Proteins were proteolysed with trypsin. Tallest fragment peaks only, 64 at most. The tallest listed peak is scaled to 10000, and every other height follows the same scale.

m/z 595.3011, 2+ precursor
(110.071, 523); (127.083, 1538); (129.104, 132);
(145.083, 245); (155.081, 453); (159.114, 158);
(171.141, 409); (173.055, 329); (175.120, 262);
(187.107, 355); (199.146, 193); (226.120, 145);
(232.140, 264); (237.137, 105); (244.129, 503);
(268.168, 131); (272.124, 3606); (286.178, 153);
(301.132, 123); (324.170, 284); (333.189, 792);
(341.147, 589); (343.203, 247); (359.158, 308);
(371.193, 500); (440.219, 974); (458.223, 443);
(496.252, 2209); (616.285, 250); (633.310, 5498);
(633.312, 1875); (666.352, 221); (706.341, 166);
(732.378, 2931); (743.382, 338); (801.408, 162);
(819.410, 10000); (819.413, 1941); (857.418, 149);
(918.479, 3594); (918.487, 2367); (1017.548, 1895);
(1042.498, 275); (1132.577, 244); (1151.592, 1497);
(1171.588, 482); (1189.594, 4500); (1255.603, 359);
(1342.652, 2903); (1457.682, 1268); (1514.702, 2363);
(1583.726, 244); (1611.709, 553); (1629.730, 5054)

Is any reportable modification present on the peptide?
Modifications to report: none.

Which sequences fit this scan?
GDVVSVHYTGR (prob. 99%)

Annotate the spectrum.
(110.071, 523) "imm H"; (127.083, 1538) "unknown"; (129.104, 132) "unknown";
(145.083, 245) "unknown"; (155.081, 453) "unknown"; (159.114, 158) "internal VS-CO";
(171.141, 409) "unknown"; (173.055, 329) "b2"; (175.120, 262) "y1";
(187.107, 355) "internal VS"; (199.146, 193) "internal VV"; (226.120, 145) "unknown";
(232.140, 264) "y2"; (237.137, 105) "unknown"; (244.129, 503) "a3";
(268.168, 131) "internal VVS-H2O"; (272.124, 3606) "b3"; (286.178, 153) "internal VVS";
(301.132, 123) "internal HY"; (324.170, 284) "unknown"; (333.189, 792) "y3";
(341.147, 589) "unknown"; (343.203, 247) "unknown"; (359.158, 308) "unknown";
(371.193, 500) "b4"; (440.219, 974) "b5-H2O"; (458.223, 443) "b5";
(496.252, 2209) "y4"; (616.285, 250) "y5-NH3"; (633.310, 5498) "y5";
(633.312, 1875) "unknown"; (666.352, 221) "unknown"; (706.341, 166) "unknown";
(732.378, 2931) "y6"; (743.382, 338) "unknown"; (801.408, 162) "y7-H2O";
(819.410, 10000) "y7"; (819.413, 1941) "unknown"; (857.418, 149) "b8";
(918.479, 3594) "y8"; (918.487, 2367) "unknown"; (1017.548, 1895) "y9";
(1042.498, 275) "unknown"; (1132.577, 244) "y10"; (1151.592, 1497) "unknown";
(1171.588, 482) "unknown"; (1189.594, 4500) "prec"; (1255.603, 359) "unknown";
(1342.652, 2903) "unknown"; (1457.682, 1268) "unknown"; (1514.702, 2363) "unknown";
(1583.726, 244) "unknown"; (1611.709, 553) "unknown"; (1629.730, 5054) "unknown"

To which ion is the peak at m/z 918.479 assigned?
The peak at m/z 918.479 belongs to y8, i.e. the last 8 residues (VSVHYTGR), charge 1+.